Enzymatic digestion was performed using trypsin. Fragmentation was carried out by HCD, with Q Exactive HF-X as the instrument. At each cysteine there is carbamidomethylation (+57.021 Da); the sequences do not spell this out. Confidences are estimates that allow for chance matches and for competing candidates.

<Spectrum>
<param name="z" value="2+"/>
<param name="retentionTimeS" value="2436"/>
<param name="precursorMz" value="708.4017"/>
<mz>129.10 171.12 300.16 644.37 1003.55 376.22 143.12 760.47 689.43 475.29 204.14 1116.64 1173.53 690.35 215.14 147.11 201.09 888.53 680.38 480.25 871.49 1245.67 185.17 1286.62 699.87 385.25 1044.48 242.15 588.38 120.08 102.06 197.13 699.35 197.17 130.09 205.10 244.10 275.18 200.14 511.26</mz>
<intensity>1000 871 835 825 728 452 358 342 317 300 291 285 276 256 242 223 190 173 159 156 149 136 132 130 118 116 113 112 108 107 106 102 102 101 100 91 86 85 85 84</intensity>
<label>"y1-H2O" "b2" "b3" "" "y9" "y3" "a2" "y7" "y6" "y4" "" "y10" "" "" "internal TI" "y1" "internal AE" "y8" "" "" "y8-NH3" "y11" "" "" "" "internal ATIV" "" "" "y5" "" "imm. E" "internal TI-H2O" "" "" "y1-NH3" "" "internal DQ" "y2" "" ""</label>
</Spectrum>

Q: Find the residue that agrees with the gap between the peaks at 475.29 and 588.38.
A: It works out to 113.09, which fits leucine or isoleucine (L/I) (residue mass 113.08).

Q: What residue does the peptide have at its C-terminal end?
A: K (lysine).

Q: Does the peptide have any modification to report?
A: No reportable modification.

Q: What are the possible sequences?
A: VAEIDQATIVTQK (very high)

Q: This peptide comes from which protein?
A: DeoR/GlpR family DNA-binding transcription regulator (CKN69_07605, A0A2R7ZZK6, Carnobacterium divergens), residues 218 to 230.

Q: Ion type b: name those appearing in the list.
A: b2 and b3.

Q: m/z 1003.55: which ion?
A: The ion observed at m/z 1003.55 is y9. It represents the last 9 residues (DQATIVTQK), charge 1+.